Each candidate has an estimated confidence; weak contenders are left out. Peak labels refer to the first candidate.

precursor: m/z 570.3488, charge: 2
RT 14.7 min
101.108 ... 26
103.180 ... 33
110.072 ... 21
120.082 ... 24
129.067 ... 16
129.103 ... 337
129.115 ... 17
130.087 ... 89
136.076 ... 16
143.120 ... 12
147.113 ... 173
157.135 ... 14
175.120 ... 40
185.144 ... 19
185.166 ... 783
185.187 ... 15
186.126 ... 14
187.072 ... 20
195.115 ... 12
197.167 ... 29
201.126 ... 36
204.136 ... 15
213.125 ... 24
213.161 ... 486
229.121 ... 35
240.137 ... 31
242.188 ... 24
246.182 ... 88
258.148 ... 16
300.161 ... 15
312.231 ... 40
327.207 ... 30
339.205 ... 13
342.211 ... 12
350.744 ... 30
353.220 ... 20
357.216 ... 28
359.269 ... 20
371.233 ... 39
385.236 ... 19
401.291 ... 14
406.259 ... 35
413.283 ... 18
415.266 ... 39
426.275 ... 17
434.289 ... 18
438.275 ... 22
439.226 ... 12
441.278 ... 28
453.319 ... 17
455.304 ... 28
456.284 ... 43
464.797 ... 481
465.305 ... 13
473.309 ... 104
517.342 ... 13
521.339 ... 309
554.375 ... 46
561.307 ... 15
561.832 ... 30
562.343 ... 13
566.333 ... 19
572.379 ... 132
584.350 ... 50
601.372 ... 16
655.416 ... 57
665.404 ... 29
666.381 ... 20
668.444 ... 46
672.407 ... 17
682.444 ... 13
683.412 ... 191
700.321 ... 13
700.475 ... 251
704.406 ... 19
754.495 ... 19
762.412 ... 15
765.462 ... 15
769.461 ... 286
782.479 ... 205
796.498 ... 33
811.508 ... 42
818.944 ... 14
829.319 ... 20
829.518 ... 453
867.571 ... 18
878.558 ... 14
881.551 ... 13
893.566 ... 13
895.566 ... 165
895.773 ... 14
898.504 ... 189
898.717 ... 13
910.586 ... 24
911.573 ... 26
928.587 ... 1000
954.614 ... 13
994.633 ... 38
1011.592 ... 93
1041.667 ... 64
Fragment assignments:
101.108	a1
129.115	immonium R
175.120	y1
242.188	b2
353.220	b3-H2O
371.233	b3
385.236	y7^2
401.291	y3
561.832	p-NH3^2
584.350	y5-NH3
601.372	y5
672.407	y6
769.461	y7
898.504	y8
1011.592	y9
Rank 1: KIEPAAEIIR - probable
PTMs: none
Theoretical neutral mass: 1138.6710 Da
Precursor error: +10.6 ppm
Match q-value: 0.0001
Protein: Probable nitronate monooxygenase (DEACI_0862, A0A8S0W9N1)
Residues: 295-304
Taxon: Acididesulfobacillus acetoxydans
Measured neutral mass: 1138.683 Da
Residues whose order the peaks leave open: A6-E7
Another precursor seems to contribute: VIVEKVNIVK [z=2] - y1 147.113, b2 213.161, y2 246.182, b3 312.231, y3 359.269, b4 441.278, y4 473.309, y5 572.379, b6 668.444, y6 700.475, b7 782.479, y7 829.518, b8 895.566, y8 928.587, b9 994.633

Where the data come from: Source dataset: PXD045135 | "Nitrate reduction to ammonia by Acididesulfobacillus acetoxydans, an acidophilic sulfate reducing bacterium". The biological source of the sample is Acididesulfobacillus acetoxydans. Conditions of this sample: strain: DSM 29876; material: cells; medium: anoxic basal medium with glycerol and yeast extract; time: mid-exponential phase; treatment: sulfate as electron acceptor (20 mM sulfate). Proteolysis: trypsin. Mass spectrometer: Orbitrap Exploris 480. Fragmentation method: HCD.